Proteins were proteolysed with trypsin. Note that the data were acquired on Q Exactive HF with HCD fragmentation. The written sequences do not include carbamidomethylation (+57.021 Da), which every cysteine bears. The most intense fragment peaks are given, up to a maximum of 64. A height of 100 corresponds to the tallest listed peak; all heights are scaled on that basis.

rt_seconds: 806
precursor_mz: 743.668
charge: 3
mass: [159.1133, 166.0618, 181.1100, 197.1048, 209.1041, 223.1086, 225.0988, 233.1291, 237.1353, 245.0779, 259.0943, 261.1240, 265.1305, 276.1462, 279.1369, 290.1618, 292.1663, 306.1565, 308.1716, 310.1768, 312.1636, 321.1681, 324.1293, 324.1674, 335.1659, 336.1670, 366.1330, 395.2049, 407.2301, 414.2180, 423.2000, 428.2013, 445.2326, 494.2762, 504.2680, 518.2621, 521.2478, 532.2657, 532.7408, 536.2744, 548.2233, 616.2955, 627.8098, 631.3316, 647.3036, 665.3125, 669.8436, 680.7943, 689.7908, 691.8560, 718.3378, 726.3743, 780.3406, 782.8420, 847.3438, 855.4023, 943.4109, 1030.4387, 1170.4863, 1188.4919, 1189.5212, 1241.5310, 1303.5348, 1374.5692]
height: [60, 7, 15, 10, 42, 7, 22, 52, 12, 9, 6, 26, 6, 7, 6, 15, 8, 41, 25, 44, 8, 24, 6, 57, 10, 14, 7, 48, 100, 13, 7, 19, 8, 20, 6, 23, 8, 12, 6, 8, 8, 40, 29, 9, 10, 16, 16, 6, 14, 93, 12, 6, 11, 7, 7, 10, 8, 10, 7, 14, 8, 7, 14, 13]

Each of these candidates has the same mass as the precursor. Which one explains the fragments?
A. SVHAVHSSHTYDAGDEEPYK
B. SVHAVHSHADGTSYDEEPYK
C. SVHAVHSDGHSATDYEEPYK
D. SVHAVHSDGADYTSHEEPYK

Selected: B, SVHAVHSHADGTSYDEEPYK.

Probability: 99%
Fragment matches:
mz,ion
159.1133,a(2)
181.1100,HA-CO internal
197.1048,HS-CO internal
209.1041,HA internal
225.0988,HS internal
233.1291,PY-CO internal
237.1353,VH internal
245.0779,DE internal
259.0943,EE internal
261.1240,PY internal
292.1663,y(2)-H2O
306.1565,b(3)-H2O
308.1716,VHA internal
310.1768,y(2)
324.1293,HAD internal
324.1674,b(3)
366.1330,SYD internal
395.2049,b(4)
407.2301,y(3)
445.2326,HAVH internal
494.2762,b(5)
518.2621,y(4)-H2O
521.2478,b(10)(2+)
536.2744,y(4)
631.3316,b(6)
647.3036,y(5)-H2O
665.3125,y(5)
780.3406,y(6)
782.8420,b(15)(2+)
943.4109,y(7)
1030.4387,y(8)
1170.4863,y(10)-H2O
1303.5348,y(11)
1374.5692,y(12)